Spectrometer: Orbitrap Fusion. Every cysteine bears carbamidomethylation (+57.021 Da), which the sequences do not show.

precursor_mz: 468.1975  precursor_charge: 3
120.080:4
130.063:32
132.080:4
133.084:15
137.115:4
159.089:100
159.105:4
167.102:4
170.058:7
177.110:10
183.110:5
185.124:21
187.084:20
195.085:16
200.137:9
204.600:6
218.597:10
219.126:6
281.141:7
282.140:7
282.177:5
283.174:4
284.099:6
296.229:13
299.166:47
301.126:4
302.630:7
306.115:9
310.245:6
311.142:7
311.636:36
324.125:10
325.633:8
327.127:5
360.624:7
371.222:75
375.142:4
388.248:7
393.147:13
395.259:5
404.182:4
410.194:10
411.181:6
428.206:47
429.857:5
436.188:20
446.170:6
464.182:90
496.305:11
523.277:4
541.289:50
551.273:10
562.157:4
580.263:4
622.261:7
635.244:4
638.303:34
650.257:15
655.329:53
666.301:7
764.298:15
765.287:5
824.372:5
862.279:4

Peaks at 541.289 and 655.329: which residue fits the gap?
Gap 114.040: asparagine (N), residue mass 114.043.

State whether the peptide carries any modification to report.
Yes. Modification(s): phosphorylation on S4 and a heavy SILAC label on R11.

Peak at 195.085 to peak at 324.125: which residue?
That is a gap of 129.040, so it matches glutamate (E) (residue mass 129.043).

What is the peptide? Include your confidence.
HGES[+79.9663]AWNLENR[+10.0083]
ID confidence: very high, 99%

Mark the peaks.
{"159.089": "imm. W", "185.124": "y1", "195.085": "b2", "282.140": "y2-NH3", "299.166": "y2", "301.126": "int. WN", "306.115": "b3-H2O", "324.125": "b3", "325.633": "b6-H3PO4(2+)", "393.147": "b4-H3PO4", "410.194": "y3-H2O", "411.181": "y3-NH3", "428.206": "y3", "464.182": "b5-H3PO4", "523.277": "y4-H2O", "541.289": "y4", "562.157": "b5", "638.303": "y5-NH3", "650.257": "b6-H3PO4", "655.329": "y5", "764.298": "b7-H3PO4", "862.279": "b7"}

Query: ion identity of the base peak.
m/z: 159.089 | Ion: imm. W | Description: the immonium ion of tryptophan

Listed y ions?
y1, y2, y3, y4 and y5.

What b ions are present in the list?
b2, b3, b5 and b7.